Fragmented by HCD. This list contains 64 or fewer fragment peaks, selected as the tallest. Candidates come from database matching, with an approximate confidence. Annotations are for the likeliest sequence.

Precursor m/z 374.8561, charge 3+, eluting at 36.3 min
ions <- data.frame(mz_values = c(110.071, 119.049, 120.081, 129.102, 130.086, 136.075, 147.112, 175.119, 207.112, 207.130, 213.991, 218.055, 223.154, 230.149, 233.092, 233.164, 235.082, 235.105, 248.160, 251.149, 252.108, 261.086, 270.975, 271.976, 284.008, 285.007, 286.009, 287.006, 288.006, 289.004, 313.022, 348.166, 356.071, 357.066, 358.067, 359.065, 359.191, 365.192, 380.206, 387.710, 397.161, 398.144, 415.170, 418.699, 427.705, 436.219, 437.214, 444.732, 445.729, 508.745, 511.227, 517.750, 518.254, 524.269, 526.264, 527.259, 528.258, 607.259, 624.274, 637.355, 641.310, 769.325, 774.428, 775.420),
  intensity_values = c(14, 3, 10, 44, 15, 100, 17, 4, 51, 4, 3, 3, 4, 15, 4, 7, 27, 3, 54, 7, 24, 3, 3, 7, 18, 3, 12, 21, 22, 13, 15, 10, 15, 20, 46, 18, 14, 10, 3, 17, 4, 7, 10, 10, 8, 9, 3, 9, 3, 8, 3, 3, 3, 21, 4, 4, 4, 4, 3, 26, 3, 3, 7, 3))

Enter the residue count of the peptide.
9 amino acid residues.

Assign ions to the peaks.
Imm-H at 110.071; Imm-F at 120.081; y1-H2O at 129.102; y1-NH3 at 130.086; Imm-Y at 136.075; y1 at 147.112; a2 at 207.112; int HL-CO at 223.154; y2-H2O at 230.149; b2 at 235.105; y2 at 248.160; int HL at 251.149; int NH at 252.108; y3-H2O at 359.191; int NHL at 365.192; y6++ at 387.710; int YNH at 415.170; y7-NH3++ at 436.219; y7++ at 444.732; y8-NH3++ at 517.750; y8-NH3++ 13C at 518.254; y4 at 524.269; y8++ at 526.264; int HLFE at 527.259; int YNHL at 528.258; y5 at 637.355

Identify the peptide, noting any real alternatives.
AYNHLFETK
Estimated confidence: confident, 99%

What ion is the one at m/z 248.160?
That peak, m/z 248.160, is y2: the last 2 residues (TK), charge 1+.

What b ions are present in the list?
b2.